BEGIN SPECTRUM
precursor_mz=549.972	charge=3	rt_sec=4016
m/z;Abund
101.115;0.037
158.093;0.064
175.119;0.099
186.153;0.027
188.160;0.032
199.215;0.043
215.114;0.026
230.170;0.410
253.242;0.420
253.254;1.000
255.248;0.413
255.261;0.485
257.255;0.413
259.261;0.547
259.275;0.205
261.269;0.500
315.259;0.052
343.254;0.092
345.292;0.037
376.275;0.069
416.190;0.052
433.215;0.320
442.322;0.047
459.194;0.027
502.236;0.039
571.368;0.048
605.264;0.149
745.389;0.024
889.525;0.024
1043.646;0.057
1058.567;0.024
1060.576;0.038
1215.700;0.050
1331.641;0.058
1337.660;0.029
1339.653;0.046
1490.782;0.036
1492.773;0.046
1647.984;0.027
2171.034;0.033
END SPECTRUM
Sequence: [TMT6plex]-LVEK[TMT6plex]DGN[Deamidated]NSGR
Confidence in the match: 99%
PTMs: a TMT 6/10/11-plex tag on the N-terminus, a TMT 6/10/11-plex tag on K4 and deamidation on N7
Calculated mass: 1646.8993 Da
Intensity explained: 24%
Cleavages seen: 6 of 10
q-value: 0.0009
Protein's organism: Mytilus galloprovincialis
Ions assigned:
y1-NH3: 158.093
y1: 175.119
y2-NH3: 215.114
whole tag: 230.170
a1: 315.259
b1: 343.254
y4-NH3: 416.190
y4: 433.215
b2: 442.322
b3: 571.368
y6: 605.264
b5: 1043.646
b7: 1215.700

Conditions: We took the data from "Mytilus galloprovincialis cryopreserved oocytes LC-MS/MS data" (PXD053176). The analysed material came from Mytilus galloprovincialis. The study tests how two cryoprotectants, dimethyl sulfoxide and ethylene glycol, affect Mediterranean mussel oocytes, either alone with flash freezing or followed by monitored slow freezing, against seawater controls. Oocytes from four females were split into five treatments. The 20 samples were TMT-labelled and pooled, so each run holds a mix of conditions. Enzyme used for proteolysis: trypsin. Measured on LTQ Orbitrap Elite.